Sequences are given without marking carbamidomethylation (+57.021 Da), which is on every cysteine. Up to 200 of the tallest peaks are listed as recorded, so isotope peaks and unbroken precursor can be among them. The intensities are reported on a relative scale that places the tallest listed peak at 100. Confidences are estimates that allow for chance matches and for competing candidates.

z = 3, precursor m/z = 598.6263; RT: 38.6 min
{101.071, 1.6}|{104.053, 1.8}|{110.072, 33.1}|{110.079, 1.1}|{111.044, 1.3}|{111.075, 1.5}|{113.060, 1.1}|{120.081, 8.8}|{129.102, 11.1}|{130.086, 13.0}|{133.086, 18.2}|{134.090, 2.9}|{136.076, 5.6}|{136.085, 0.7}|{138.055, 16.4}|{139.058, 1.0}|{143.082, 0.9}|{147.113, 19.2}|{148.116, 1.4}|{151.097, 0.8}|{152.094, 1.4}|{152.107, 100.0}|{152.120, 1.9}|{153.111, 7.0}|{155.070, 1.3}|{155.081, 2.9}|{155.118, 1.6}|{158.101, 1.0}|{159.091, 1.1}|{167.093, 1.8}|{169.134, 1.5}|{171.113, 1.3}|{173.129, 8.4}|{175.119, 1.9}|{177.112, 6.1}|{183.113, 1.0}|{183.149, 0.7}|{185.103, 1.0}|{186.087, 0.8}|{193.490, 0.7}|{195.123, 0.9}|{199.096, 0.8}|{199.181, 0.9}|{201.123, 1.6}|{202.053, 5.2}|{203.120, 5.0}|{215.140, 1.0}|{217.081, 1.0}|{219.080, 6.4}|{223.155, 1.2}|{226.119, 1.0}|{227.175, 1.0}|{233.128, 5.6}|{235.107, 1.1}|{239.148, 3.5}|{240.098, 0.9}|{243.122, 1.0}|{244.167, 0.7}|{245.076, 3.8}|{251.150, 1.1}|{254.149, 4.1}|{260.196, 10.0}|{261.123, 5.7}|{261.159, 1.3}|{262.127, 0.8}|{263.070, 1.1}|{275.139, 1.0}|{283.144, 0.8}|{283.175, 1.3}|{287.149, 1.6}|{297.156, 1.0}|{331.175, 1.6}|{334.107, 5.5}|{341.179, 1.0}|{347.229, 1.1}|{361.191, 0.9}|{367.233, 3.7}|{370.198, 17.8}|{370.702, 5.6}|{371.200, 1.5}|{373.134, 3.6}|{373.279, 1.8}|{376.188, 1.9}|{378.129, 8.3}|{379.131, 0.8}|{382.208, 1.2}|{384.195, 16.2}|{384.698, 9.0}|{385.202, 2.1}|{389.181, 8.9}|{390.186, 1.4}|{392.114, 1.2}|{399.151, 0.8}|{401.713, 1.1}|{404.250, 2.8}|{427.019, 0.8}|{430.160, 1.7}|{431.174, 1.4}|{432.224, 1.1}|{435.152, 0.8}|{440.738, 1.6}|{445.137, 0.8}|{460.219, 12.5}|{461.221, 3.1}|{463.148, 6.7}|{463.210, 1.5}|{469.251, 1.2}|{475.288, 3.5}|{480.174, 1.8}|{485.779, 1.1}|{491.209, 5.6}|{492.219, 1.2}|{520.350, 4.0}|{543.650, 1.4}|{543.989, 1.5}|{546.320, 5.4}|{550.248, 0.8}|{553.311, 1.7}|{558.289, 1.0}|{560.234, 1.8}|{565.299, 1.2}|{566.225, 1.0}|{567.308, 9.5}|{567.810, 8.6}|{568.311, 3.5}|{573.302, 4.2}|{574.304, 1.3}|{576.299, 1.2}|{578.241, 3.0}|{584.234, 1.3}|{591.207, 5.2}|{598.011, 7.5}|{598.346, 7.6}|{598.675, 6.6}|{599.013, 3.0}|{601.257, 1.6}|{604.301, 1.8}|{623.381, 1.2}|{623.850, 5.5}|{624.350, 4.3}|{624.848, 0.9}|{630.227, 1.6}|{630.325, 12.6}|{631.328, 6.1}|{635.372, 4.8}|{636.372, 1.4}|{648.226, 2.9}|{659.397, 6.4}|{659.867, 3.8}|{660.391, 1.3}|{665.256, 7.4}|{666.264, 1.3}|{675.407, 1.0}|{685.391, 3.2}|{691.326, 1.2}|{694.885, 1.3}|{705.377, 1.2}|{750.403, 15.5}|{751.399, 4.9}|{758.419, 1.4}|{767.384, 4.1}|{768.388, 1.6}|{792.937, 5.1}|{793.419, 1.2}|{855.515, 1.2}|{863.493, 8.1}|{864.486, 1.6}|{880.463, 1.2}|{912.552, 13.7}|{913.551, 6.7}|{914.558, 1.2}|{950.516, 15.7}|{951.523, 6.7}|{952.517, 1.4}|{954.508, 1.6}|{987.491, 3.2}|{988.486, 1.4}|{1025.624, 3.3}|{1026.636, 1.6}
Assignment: AM(+15.99)DEQGK(+68.03)SLDDFLIK - very strong
Modifications: oxidation on M2 and crotonylation on K7 | Calculated mass: 1792.8553 Da | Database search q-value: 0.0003 | Source protein: DNA-binding protein H-NS (hns, P0ACG0) | Position in protein: 122-136 | Neutral mass: 1792.857 Da
Matched peaks: {"147.11": "y_1", "950.52": "y_8", "750.40": "y_6", "130.09": "y_1-NH3", "129.10": "y_1-H2O", "260.20": "y_2", "120.08": "Imm-F", "378.13": "internal-DDF", "863.49": "y_7", "463.15": "b_4", "951.52": "y_8 13C", "219.08": "b_2", "491.21": "internal-LDDF", "334.11": "b_3", "591.21": "b_5", "635.37": "y_5", "520.35": "y_4", "373.13": "internal-DEQ", "648.23": "b_6", "155.08": "b_2-CH4SO", "376.19": "internal-DFL", "104.05": "Imm-M", "373.28": "y_3", "630.23": "b_6-H2O", "101.07": "Imm-Q", "148.12": "y_1 13C", "431.17": "internal-SLDD", "636.37": "y_5 13C", "584.23": "b_6-CH4SO", "392.11": "internal-M(+15.99)DE", "382.21": "internal-QGK(+68.03)", "341.18": "internal-GK(+68.03)S", "399.15": "b_4-CH4SO", "445.14": "b_4-H2O", "435.15": "a_4", "379.13": "internal-DDF 13C"}

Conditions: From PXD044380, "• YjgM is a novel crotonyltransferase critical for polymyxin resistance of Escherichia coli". Source species: Escherichia coli. The sample: material: whole-cell protein; genotype: wild type; extract: crotonyl-lysine peptide enrichment. Digestion: trypsin. Fragmentation by HCD; spectra measured on Q Exactive.